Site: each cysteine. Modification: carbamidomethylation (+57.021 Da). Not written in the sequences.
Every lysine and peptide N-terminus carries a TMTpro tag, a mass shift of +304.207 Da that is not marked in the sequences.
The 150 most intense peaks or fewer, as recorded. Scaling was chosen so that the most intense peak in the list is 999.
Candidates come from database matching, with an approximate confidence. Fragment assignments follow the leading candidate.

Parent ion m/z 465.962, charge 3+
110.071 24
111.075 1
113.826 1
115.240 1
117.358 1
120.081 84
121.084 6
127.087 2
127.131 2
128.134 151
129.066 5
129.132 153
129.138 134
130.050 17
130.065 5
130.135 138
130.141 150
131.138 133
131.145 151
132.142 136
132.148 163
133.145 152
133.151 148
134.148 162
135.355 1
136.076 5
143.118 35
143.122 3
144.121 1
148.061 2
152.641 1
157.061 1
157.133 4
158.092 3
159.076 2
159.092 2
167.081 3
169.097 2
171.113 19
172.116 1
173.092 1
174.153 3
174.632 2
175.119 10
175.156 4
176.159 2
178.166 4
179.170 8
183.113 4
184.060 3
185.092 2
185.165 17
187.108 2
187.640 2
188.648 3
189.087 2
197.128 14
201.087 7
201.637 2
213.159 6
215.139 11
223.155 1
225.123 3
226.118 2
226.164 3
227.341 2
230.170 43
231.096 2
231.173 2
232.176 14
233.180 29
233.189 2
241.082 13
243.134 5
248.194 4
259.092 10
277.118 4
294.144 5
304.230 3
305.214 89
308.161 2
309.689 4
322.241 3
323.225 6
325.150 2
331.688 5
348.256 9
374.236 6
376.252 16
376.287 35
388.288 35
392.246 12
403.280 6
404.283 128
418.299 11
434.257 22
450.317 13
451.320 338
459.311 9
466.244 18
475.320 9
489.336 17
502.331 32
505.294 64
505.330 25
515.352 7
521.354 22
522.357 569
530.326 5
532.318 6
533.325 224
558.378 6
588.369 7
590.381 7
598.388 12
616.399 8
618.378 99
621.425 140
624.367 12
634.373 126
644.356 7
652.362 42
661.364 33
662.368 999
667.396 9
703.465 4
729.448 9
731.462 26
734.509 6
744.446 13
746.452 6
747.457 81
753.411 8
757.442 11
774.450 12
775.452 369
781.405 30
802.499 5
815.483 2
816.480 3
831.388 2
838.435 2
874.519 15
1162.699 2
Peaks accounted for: 127.131 -> tag reporter | 128.134 -> tag reporter | 129.132 -> tag reporter | 129.138 -> tag reporter | 130.135 -> tag reporter | 130.141 -> tag reporter | 131.138 -> tag reporter | 131.145 -> tag reporter | 132.142 -> tag reporter | 132.148 -> tag reporter | 133.145 -> tag reporter | 133.151 -> tag reporter | 134.148 -> tag reporter | 143.118 -> internal VA-CO | 144.121 -> internal VA-CO+i | 171.113 -> internal VA | 172.116 -> internal VA+i | 185.165 -> internal LV-CO | 213.159 -> internal LV | 215.139 -> internal EL-CO | 225.123 -> internal EL-H2O | 226.164 -> y1²⁺ | 231.096 -> internal EE-CO | 241.082 -> internal EE-H2O | 243.134 -> internal EL | 259.092 -> internal EE | 305.214 -> tag ion | 376.287 -> a1 | 404.283 -> b1 | 451.320 -> y1 | 505.330 -> a2 | 522.357 -> y2 | 533.325 -> b2 | 621.425 -> y3 | 634.373 -> a3 | 644.356 -> b3-H2O | 662.368 -> b3 | 734.509 -> y4 | 747.457 -> a4 | 757.442 -> b4-H2O | 775.452 -> b4 | 874.519 -> b5
Sequence: VEELVAK
Confidence in the match: uncertain, 50%
Competing matches: VEEIVAK - uncertain, 50%

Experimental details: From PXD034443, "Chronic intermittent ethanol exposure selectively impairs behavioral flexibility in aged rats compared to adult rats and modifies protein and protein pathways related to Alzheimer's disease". Taxonomy: Rattus norvegicus. Conditions of this sample: material: hippocampus; time: aged (70 weeks old at start); tmt mix: ethanol gavage and water gavage rats; fraction: 1. Protease used: trypsin. Acquisition instrument: Q Exactive HF.